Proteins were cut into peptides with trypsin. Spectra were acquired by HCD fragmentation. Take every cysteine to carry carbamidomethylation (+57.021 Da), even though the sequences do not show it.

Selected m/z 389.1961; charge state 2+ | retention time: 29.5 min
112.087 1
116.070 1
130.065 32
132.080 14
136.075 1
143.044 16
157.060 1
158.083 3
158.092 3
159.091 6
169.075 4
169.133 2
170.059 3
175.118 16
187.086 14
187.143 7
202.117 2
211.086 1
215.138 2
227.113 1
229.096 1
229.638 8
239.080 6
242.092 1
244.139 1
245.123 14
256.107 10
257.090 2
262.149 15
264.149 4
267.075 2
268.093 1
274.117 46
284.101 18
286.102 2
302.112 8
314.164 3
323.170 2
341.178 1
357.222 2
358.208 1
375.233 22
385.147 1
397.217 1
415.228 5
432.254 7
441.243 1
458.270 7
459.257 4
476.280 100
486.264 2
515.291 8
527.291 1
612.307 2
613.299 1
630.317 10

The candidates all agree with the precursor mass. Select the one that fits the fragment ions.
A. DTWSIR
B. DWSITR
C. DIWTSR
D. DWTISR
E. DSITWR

Result: D, DWTISR. The counts of b and y ions that match are 2 for A, 3 for B, 2 for C, 5 for D and 1 for E.

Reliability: 0.95
Explained peaks:
y1: 175.118
y2: 262.149
y3: 375.233
y4: 476.280
b2: 302.112
y1-NH3: 158.092
y2-H2O: 244.139
y2-NH3: 245.123
y3-H2O: 357.222
y3-NH3: 358.208
y4-H2O: 458.270
y4-NH3: 459.257
y4-H2O++: 229.638
y5-NH3++: 323.170
b2-H2O: 284.101
b3-H2O: 385.147
a2: 274.117
int(TI-CO): 187.143
int(TI): 215.138
immonium R-NH3: 112.087
immonium W: 159.091